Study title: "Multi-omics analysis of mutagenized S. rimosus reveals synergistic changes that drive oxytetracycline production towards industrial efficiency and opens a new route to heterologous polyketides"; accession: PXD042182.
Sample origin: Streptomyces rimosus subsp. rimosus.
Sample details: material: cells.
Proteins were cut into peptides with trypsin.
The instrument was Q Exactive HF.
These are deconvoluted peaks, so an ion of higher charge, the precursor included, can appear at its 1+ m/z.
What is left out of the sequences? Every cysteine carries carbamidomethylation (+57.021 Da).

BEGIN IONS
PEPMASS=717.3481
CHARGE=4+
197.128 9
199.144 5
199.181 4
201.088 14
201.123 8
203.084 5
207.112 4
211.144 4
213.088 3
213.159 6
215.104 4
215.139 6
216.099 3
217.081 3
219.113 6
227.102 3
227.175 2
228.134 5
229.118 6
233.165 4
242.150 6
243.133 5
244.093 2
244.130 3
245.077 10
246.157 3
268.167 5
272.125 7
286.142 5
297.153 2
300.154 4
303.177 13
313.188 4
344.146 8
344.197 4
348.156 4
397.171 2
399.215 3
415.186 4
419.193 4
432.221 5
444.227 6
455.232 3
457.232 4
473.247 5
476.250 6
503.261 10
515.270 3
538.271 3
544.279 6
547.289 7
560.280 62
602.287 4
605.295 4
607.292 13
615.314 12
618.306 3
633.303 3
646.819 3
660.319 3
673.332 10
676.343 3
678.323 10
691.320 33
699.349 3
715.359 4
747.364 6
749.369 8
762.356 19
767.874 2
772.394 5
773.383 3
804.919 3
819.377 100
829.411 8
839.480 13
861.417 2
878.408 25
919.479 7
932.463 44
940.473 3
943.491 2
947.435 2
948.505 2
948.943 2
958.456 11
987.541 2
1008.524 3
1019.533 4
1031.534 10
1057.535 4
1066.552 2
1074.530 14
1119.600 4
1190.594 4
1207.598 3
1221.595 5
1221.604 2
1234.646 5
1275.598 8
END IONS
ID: MAAGLYAAEPVFAEAVDEVLGAMGAEGAR [99%]
Modified residues: none; Calculated mass: 2865.3677 Da; Mass error: -1.5 ppm; Explained intensity: 70%; Protein match: Phthiocerol synthesis polyketide synthase type I PpsE (ppsE2, A0ABY3YTL1); Location: 33-61; Residues whose order the peaks leave open: M1-A2, A3-L5, P10-V11, A13-V16, D17-E18, A28-R29
Peak labels: y2 +AR (246.16) | y3 +G (303.18) | y4 +E (432.22) | y5 +A (503.26) | y6 +G (560.28) | y7 +M (691.32) | y8 +A (762.36) | y9 +G (819.38) | y10 +L (932.46) | y11 +V (1031.53) | y13 +DE (1275.60) | b2 +MA (203.08) | b5 +AGL (444.23) | b6 +Y (607.29) | b7 +A (678.32) | b8 +A (749.37) | b9 +E (878.41) | b11 +PV (1074.53) | b12 +F (1221.60) | b7-H2O (660.32) | int(PV) (197.13) | int(AE) (201.09) | int(EV-CO) (201.12) | int(VL) (213.16) | int(VD) (215.10) | int(DE-CO) (217.08) | int(FA) (219.11) | int(EP) (227.10) | int(EV) (229.12) | int(AGL) (242.15) | int(DE) (245.08) | int(AAE) (272.13) | int(AVD) (286.14) | int(EAV) (300.15) | int(AAGL) (313.19) | int(VDE) (344.15) | int(PVF) (344.20) | int(FAE) (348.16) | int(EAVD) (415.19) | int(FAEA) (419.19) | int(DEVL) (457.23) | int(PVFAE) (544.28) | int(PVFAEA) (615.31)